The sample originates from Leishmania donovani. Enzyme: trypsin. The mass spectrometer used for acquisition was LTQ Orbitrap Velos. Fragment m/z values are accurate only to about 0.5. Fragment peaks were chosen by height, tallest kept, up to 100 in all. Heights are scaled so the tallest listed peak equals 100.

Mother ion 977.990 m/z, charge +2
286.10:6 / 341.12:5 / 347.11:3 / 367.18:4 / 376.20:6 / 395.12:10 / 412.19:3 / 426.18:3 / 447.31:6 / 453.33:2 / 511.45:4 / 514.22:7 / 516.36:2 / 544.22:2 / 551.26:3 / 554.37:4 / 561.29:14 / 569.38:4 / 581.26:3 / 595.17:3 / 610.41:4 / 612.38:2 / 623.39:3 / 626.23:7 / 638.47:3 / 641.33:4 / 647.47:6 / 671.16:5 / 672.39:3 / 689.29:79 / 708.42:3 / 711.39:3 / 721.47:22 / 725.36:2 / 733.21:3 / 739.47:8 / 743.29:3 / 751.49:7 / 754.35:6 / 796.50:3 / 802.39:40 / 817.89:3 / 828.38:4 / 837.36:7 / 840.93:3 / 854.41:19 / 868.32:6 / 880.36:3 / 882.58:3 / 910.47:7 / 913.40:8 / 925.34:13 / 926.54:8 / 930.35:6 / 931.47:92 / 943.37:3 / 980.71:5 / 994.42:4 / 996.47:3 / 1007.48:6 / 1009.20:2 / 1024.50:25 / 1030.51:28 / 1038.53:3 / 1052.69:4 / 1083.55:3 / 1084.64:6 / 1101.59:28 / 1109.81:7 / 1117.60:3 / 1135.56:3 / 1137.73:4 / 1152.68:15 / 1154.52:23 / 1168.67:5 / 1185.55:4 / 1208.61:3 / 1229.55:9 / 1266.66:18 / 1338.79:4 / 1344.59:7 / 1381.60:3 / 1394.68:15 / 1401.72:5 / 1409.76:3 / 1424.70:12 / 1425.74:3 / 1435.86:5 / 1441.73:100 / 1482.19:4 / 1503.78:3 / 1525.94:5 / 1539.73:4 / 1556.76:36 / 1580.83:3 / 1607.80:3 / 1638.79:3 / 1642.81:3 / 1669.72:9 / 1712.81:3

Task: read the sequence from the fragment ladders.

The precursor sits at m/z 977.990 with charge 2+, so the neutral mass is 1953.965 Da.

Take water plus a proton (19.018) as the start and read the y series from the C-terminus:
y ion 376.20: +357.18 = an open gap
y ion 447.31: +71.11 = A
y ion 561.29: +113.98 = N
y ion 689.29: +128.00 = K/Q
y ion 802.39: +113.10 = L/I
y ion 931.47: +129.08 = E
y ion 1030.51: +99.04 = V
y ion 1101.59: +71.08 = A
y ion 1344.59: +243.00 = perhaps D + K/Q, or E + N, or G + W, or R + S (order unknown)
y ion 1441.73: +97.14 = P
y ion 1556.76: +115.03 = D
y ion 1669.72: +112.96 = L/I
Spacing between the final y ion and MH+: 285.25 = perhaps E + R, or V + W (order unknown)

b series (read from the N-terminus; start 1.007, a proton):
b2 286.10: +285.09 = perhaps E + R, or V + W (order unknown)
b4 514.22: +228.12 = perhaps D + L/I, or E + V, or M + P, or N + N (order unknown)
b6 725.36: +211.14 = perhaps N + P (order unknown)
b7 854.41: +129.05 = E
b8 925.34: +70.93 = A
b9 1024.50: +99.16 = V
b11 1266.66: +242.16 = perhaps E + L/I, or K/Q + N (order unknown)
b12 1394.68: +128.02 = K/Q

Across the two ladders, b 725.36 to the complement of y 1344.59: 113.97 = N

What the steps support is <285.09>LDPNEAVEL(K/Q)NA<357.18>; they leave the rest open. Each L may be isoleucine.

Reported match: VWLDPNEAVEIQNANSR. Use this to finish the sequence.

- VW: calculated 285.148, observed 285.09
- NSR: calculated 357.176, observed 357.18
Peptide mass: 1953.954 Da (calculated).

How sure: 99%
What each peak is: {"376.20": "y3 +NSR", "447.31": "y4 +A", "561.29": "y5 +N", "689.29": "y6 +Q", "802.39": "y7 +I", "931.47": "y8 +E", "1030.51": "y9 +V", "1101.59": "y10 +A", "551.26": "y10 2+", "1344.59": "y12 +NE", "1441.73": "y13 +P", "721.47": "y13 2+", "1556.76": "y14 +D", "1669.72": "y15 +L", "286.10": "b2 +VW", "514.22": "b4 +LD", "725.36": "b6 +PN", "854.41": "b7 +E", "925.34": "b8 +A", "1024.50": "b9 +V", "1266.66": "b11 +EI", "1394.68": "b12 +Q", "544.22": "y5-NH3", "913.40": "y8-H2O", "1083.55": "y10-H2O", "1424.70": "y13-NH3", "1539.73": "y14-NH3", "708.42": "b6-NH3", "837.36": "b7-NH3", "1007.48": "b9-NH3", "1135.56": "b10-H2O", "996.47": "a9", "926.54": "b8 iso1", "1425.74": "y13-NH3 iso1"}